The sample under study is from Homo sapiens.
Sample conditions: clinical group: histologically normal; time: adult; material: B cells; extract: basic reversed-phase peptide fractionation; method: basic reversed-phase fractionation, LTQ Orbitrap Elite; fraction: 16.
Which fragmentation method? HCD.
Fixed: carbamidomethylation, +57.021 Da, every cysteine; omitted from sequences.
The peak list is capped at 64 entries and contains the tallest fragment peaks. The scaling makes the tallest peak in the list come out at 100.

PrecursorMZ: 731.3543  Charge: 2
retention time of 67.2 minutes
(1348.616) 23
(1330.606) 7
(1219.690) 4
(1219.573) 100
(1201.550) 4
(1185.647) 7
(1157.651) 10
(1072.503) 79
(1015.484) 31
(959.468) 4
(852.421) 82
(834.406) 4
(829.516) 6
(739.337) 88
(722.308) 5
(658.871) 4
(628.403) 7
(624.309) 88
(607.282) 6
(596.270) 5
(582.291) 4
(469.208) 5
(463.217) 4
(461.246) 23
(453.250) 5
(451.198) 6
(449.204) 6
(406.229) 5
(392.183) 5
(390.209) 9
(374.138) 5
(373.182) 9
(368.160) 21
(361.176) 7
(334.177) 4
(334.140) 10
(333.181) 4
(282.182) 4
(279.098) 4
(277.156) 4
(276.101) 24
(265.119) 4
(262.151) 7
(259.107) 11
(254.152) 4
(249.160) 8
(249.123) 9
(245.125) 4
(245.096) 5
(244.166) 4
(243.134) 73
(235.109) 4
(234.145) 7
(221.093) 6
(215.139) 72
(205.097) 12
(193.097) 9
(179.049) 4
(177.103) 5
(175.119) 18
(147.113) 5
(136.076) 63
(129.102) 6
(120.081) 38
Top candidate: IEFGYLDYAQSR - 99%
Elemental formula: C67H96N16O21
Precursor error: +0.3 ppm
Matched intensity: 83%
Protein: Choline/ethanolamine kinase (CHKB, Q9Y259)
Neutral mass: 1460.694 Da
Stretches of unproven order: F3-G4
Matched peaks: immonium F at 120.08, immonium Y at 136.08, y1 at 175.12, internal FG-CO at 177.10, internal GY-CO at 193.10, internal FG at 205.10, a2 at 215.14, internal GY at 221.09, internal YA at 235.11, b2 at 243.13, y2-NH3 at 245.13, internal YL-CO at 249.16, y2 at 262.15, internal YL at 277.16, internal DY at 279.10, internal EFG at 334.14, internal GYL at 334.18, internal FGY at 368.16, y3-NH3 at 373.18, internal YLD at 392.18, internal GYLD at 449.20, y4 at 461.25, internal LDYA at 463.22, y5-NH3 at 607.28, y5 at 624.31, y6-NH3 at 722.31, y6 at 739.34, y7-H2O at 834.41, y7 at 852.42, y8 at 1015.48, b9 at 1072.50, y10 at 1219.57, y11-H2O at 1330.61, y11 at 1348.62